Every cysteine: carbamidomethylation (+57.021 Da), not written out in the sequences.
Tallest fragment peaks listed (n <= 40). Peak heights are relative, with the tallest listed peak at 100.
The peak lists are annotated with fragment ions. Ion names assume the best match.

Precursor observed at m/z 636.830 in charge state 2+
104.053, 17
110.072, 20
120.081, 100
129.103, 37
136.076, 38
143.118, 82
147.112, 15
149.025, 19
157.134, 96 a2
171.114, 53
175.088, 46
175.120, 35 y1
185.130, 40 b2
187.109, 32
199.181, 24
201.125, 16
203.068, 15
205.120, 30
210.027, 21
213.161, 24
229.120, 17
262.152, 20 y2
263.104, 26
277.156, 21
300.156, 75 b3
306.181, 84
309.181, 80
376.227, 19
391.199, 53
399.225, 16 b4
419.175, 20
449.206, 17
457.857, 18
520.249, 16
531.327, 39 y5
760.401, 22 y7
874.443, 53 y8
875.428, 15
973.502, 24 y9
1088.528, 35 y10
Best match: ALDVNNDGVLSR
Assignment confidence: 99%
Modified residues: none
Chemical formula: C52H89N17O20
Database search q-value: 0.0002
From protein: EF-hand domain-containing protein (AXG93_1027s1020, A0A176W318)
Organism: Marchantia polymorpha
Order not shown by the fragments: A1-L2, N6-D7, G8-L10

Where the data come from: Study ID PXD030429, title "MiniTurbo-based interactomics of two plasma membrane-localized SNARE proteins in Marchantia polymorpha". The specimen is from Marchantia polymorpha. Protease for the digest: trypsin. Acquired on Q Exactive with HCD.